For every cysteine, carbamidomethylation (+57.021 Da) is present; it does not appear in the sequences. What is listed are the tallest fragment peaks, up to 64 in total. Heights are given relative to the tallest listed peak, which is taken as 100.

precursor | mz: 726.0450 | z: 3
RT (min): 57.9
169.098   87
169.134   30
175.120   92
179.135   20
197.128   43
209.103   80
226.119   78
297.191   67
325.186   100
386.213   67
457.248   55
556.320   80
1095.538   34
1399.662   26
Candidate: VPAGVGVVVTSDHGMVDVAPNR
Probability: 0.90
Could also be: nothing close
Mods: none
Calculated monoisotopic mass: 2175.1106 Da
Mass error: +1.2 ppm
Explained intensity: 85%
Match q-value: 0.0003
Precursor neutral mass: 2175.113 Da
Explained peaks: 169.098 internal PA; 169.134 a2+; 175.120 y1+; 197.128 b2+; 226.119 internal PAG; 297.191 a4+; 325.186 b4+; 386.213 y3+; 457.248 y4+; 556.320 y5+; 1095.538 y10+

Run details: Origin (species): Microbacterium sp. Experimental condition: strain: HG3. The protein sample was treated with trypsin for digestion. Instrument: Q Exactive HF.